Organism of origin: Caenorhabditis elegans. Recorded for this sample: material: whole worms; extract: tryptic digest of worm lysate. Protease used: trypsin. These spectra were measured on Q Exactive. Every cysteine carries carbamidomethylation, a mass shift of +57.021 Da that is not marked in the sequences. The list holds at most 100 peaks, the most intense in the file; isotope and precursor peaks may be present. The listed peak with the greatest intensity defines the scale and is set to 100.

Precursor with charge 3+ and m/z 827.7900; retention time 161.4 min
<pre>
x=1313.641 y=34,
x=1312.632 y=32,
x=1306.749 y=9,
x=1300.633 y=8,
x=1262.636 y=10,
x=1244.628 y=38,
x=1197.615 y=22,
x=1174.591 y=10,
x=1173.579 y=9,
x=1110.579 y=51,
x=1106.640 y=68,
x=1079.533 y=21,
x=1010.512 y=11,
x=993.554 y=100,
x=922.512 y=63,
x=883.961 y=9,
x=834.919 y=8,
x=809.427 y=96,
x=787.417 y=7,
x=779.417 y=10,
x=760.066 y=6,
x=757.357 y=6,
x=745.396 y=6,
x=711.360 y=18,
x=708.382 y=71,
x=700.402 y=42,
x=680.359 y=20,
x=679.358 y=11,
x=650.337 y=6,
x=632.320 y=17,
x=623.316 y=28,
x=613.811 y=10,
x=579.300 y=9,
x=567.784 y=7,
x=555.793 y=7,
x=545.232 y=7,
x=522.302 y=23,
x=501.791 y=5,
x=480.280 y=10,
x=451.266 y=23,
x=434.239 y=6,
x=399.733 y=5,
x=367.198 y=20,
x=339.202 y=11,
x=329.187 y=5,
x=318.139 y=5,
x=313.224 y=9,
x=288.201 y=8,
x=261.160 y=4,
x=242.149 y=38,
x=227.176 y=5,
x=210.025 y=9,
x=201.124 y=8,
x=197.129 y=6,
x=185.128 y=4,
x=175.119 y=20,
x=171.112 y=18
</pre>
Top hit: KVGSVASAPYGSASILAITWAYIR
Posterior probability: 99%
Modifications: none | Share of listed intensity explained: 57% | Bonds covered: 12 of 23 | Observed mass: 2480.348 Da
Fragment matches: y1 175.119, int. LA 185.128, int. SI 201.124, int. IL 227.176, y2 288.201, y3-17 434.239, y3 451.266, y4 522.302, b13-18(2+) 579.300, b14-17(2+) 623.316, b15-18(2+) 679.358, b8 700.402, y5 708.382, y6 809.427, y7 922.512, y8 993.554, y9 1106.640, b14-18 1244.628, b14 1262.636, y11 1306.749
Likely also present: VAAVDSPSFVMNLFR (2+), giving b2 171.112, b3 242.149, y6 779.417, y9 1110.579, y10 1197.615, y11 1312.632